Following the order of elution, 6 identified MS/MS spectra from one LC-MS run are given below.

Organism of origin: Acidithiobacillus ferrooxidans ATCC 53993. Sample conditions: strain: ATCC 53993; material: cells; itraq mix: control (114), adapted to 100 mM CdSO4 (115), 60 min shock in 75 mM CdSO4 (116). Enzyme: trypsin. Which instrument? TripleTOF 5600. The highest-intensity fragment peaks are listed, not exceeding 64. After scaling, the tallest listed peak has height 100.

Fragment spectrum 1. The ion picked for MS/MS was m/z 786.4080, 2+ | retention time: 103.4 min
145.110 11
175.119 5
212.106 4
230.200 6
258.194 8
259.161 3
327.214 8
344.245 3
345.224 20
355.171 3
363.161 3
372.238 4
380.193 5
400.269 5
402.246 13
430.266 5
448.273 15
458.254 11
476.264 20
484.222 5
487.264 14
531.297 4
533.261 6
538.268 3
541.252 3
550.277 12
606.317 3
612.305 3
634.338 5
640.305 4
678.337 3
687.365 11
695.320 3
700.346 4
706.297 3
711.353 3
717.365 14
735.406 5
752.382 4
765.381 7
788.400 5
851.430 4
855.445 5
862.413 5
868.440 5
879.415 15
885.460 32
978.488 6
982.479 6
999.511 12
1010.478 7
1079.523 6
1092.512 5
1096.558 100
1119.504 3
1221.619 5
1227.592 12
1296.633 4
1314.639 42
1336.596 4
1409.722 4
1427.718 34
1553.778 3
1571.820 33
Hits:
1) (itraq4)-LSMPNPAWEGVAR, 99%
Mods: an iTRAQ 4-plex tag on the N-terminus
Formula: C67[13C]3H110N19[15N]O19S
Calculated monoisotopic mass: 1570.8048 Da
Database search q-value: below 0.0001
Source protein: ABC transporter substrate-binding protein (DN052_12945, A0A2W1K1A2)
Position in protein: 201-213
Peak identities: 145.110 = cleaved tag | 175.119 = y1 | 230.200 = a1 | 258.194 = b1 | 327.214 = b2-H2O | 345.224 = b2 | 380.193 = internal PNPA | 402.246 = y4 | 448.273 = a3 | 458.254 = b3-H2O | 476.264 = b3 | 484.222 = internal PAWE | 531.297 = y5 | 687.365 = b5 | 695.320 = internal PNPAWE | 700.346 = y6-NH3 | 717.365 = y6 | 788.400 = y7 | 855.445 = b7 | 868.440 = y8-NH3 | 885.460 = y8 | 982.479 = y9-NH3 | 999.511 = y9 | 1079.523 = y10-NH3 | 1096.558 = y10 | 1227.592 = b10 | 1296.633 = y12-H2O | 1314.639 = y12 | 1571.820 = precursor

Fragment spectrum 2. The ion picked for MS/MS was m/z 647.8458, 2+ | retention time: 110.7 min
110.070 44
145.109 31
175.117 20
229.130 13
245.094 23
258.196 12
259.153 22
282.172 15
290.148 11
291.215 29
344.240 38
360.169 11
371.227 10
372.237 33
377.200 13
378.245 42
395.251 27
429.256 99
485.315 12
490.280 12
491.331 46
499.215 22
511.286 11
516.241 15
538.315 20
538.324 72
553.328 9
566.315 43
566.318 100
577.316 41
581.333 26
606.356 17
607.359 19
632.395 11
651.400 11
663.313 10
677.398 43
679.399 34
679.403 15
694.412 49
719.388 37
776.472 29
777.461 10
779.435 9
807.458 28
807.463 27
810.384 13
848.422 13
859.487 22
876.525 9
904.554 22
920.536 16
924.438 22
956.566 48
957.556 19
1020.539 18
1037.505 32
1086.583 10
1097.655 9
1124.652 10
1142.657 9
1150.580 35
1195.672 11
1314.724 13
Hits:
1) (itraq4)-IINFFPEDR, 90%
Mods: an iTRAQ 4-plex tag on the N-terminus
Formula: C58[13C]3H91N14[15N]O16
Calculated monoisotopic mass: 1293.6839 Da
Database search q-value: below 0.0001
Peak identities: 145.109 = cleaved tag | 175.117 = y1 | 258.196 = b1 | 290.148 = y2 | 485.315 = b3 | 499.215 = y4-NH3 | 516.241 = y4 | 632.395 = b4 | 663.313 = y5 | 810.384 = y6 | 859.487 = b6-NH3 | 876.525 = b6 | 924.438 = y7 | 1037.505 = y8

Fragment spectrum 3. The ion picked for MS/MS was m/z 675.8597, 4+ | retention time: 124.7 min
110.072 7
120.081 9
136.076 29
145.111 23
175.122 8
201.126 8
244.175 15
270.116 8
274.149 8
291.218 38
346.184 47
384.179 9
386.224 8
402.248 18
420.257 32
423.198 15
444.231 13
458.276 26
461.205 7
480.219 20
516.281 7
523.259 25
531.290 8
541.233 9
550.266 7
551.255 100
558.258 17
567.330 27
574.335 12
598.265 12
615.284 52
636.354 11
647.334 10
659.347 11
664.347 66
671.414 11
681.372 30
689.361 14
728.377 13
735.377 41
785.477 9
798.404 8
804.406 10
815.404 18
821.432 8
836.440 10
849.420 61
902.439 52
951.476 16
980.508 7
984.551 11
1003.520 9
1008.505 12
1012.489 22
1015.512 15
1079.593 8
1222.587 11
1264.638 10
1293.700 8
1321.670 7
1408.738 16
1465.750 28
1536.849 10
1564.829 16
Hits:
1) (itraq4)-VVDGPFK(itraq4)DFNGVVEEVNFEK(itraq4), 90%
Mods: an iTRAQ 4-plex tag on the N-terminus, an iTRAQ 4-plex tag on K7 and an iTRAQ 4-plex tag on K20
Formula: C116[13C]9H190N27[15N]3O36
Calculated monoisotopic mass: 2699.4172 Da
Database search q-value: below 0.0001
Source protein: Transcription termination/antitermination protein NusG (nusG, A0A2W1KJN1)
Position in protein: 132-151
Peak identities: 120.081 = imm. F | 145.111 = cleaved tag | 244.175 = b1 | 291.218 = y1 | 402.248 = y2-H2O | 420.257 = y2 | 458.276 = b3 | 567.330 = y3 | 647.334 = y10²⁺ | 664.347 = y4-NH3 | 681.372 = y4 | 1293.700 = b9
Looks chimeric with: (itraq4)-YDGAIANYLSSLGPDGNR (3+), giving 346.184 = y3 | 423.198 = b2 | 480.219 = b3 | 551.255 = b4 | 615.284 = y6 | 735.377 = b6 | 815.404 = y8 | 849.420 = b7 | 902.439 = y9 | 1012.489 = b8 | 1015.512 = y10

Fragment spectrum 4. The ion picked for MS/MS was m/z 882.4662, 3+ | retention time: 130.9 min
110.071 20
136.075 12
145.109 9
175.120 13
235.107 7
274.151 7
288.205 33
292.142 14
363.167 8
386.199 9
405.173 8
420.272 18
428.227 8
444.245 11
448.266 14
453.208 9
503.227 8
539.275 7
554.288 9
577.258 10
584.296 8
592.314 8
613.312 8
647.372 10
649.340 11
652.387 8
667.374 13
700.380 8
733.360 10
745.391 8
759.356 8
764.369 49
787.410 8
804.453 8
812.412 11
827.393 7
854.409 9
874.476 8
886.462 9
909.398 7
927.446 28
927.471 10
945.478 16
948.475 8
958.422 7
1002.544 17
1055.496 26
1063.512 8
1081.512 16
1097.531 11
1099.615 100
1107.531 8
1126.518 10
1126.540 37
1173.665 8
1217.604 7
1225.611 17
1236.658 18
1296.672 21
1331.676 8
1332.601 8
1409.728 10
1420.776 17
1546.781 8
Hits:
1) (itraq4)-FGVGSGDYQAVALHPGASGTLLDLR, 99%
Mods: an iTRAQ 4-plex tag on the N-terminus
Formula: C115[13C]3H185N32[15N]O36
Calculated monoisotopic mass: 2644.3731 Da
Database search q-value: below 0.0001
Source protein: UDP-N-acetylmuramoyl-L-alanyl-D-glutamate--2,6-diaminopimelate ligase (murE, A0A2W1K6V8)
Position in protein: 257-281
Peak identities: 110.071 = imm. H | 136.075 = imm. Y | 145.109 = cleaved tag | 175.120 = y1 | 288.205 = y2 | 292.142 = internal HPG | 363.167 = internal YQA | 386.199 = y3-NH3 | 420.272 = a3 | 448.266 = b3 | 592.314 = b5 | 649.340 = b6 | 764.369 = b7 | 886.462 = b17²⁺ | 927.446 = b8 | 1002.544 = y10 | 1055.496 = b9 | 1099.615 = y11 | 1126.518 = b10 | 1225.611 = b11 | 1236.658 = y12 | 1409.728 = b13 | 1420.776 = y14 | 1546.781 = b14

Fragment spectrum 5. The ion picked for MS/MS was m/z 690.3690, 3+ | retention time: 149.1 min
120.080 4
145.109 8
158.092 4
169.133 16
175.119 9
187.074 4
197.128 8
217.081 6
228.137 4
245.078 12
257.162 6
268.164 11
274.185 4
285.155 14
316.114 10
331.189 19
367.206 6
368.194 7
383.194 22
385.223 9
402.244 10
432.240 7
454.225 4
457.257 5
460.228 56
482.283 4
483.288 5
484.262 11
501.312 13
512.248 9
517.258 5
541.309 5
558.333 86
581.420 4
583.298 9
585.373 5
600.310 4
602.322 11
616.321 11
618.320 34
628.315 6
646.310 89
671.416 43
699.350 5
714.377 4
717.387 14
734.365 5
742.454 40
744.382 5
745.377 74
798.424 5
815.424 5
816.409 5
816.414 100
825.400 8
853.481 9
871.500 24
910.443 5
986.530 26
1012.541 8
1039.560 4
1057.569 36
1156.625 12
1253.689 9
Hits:
1) (itraq4)-WEWVAPVADEALGVQVR, 99%
Mods: an iTRAQ 4-plex tag on the N-terminus
Formula: C93[13C]3H145N24[15N]O26
Calculated monoisotopic mass: 2068.0864 Da
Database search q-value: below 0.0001
Source protein: Polyribonucleotide nucleotidyltransferase (pnp, B5EMD4)
Position in protein: 230-246
Peak identities: 145.109 = cleaved tag | 158.092 = y1-NH3 | 169.133 = internal PV-CO | 175.119 = y1 | 197.128 = internal PV | 217.081 = internal DE-CO | 245.078 = internal DE | 257.162 = y2-NH3 | 268.164 = internal VAP | 274.185 = y2 | 285.155 = internal GVQ | 316.114 = internal ADE | 331.189 = b1 | 383.194 = internal PVAD | 385.223 = y3-NH3 | 402.244 = y3 | 432.240 = a2 | 460.228 = b2 | 501.312 = y4 | 541.309 = y5-NH3 | 558.333 = y5 | 618.320 = a3 | 646.310 = b3 | 671.416 = y6 | 717.387 = a4 | 742.454 = y7 | 745.377 = b4 | 816.414 = b5 | 853.481 = y8-H2O | 871.500 = y8 | 986.530 = y9 | 1012.541 = b7 | 1039.560 = y10-H2O | 1057.569 = y10 | 1156.625 = y11 | 1253.689 = y12

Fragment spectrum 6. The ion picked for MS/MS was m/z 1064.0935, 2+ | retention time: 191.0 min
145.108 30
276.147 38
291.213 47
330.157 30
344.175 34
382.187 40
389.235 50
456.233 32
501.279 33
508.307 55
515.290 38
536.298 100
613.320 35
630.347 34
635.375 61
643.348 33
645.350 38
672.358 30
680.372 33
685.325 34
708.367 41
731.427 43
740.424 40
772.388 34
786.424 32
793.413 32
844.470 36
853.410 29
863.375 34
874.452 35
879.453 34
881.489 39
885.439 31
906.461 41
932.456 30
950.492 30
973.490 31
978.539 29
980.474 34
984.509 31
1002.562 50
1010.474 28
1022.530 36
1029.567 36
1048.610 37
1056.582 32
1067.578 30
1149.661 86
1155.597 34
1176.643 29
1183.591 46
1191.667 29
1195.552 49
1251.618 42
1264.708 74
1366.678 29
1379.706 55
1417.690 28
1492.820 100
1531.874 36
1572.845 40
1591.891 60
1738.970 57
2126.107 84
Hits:
1) (itraq4)-MLFVLDDFGTLTGLITAR, 90%
Mods: an iTRAQ 4-plex tag on the N-terminus
Formula: C95[13C]3H159N22[15N]O27S
Calculated monoisotopic mass: 2126.1567 Da
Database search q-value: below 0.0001
Source protein: CBS domain-containing protein (DN052_15490, A0A2W1KKT3)
Position in protein: 70-87
Peak identities: 276.147 = b1 | 389.235 = b2 | 508.307 = a3 | 536.298 = b3 | 635.375 = b4 | 731.427 = y7 | 1149.661 = y11 | 1264.708 = y12 | 1379.706 = y13 | 1492.820 = y14 | 1591.891 = y15 | 1738.970 = y16